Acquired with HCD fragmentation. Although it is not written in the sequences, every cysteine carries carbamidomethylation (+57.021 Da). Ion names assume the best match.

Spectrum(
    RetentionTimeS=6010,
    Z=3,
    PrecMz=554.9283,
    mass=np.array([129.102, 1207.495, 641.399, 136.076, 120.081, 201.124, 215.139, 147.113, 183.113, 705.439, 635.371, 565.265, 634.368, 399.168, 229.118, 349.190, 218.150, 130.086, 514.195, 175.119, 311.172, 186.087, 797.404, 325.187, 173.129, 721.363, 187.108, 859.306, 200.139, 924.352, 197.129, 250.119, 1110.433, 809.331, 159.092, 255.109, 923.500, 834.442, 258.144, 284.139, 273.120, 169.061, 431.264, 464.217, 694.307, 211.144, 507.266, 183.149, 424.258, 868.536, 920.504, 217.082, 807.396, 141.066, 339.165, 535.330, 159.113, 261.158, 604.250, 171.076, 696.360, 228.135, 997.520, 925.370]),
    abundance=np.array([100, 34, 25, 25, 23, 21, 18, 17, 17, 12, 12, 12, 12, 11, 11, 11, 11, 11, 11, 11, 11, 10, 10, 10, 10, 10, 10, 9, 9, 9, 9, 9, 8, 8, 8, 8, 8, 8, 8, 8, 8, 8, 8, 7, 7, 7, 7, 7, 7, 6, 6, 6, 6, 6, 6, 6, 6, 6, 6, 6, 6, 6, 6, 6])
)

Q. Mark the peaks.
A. {"147.113": "y1 +K", "218.150": "y2 +A", "349.190": "y3 +M", "464.217": "y4 +D", "565.265": "y5 +T", "694.307": "y6 +E", "809.331": "y7 +D", "1110.433": "y9 +WD", "1207.495": "y10 +P", "604.250": "y10²⁺", "229.118": "b2 +LD", "129.102": "y1-H2O", "130.086": "y1-NH3", "200.139": "y2-H2O", "201.124": "a2", "399.168": "internal-PWD", "514.195": "internal-PWDD", "159.092": "Imm-W"}

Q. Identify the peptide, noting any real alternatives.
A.
1. LDVKPWDDETDMAK (prob. 99%)

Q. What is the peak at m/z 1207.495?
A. The ion observed at m/z 1207.495 is y10. It represents the last 10 residues (PWDDETDMAK), charge 1+.

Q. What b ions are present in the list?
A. b2.

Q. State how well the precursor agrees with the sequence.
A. Expected m/z 554.9275; deviation +1.4 ppm.

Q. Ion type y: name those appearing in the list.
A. y1, y2, y3, y4, y5, y6, y7, y9 and y10.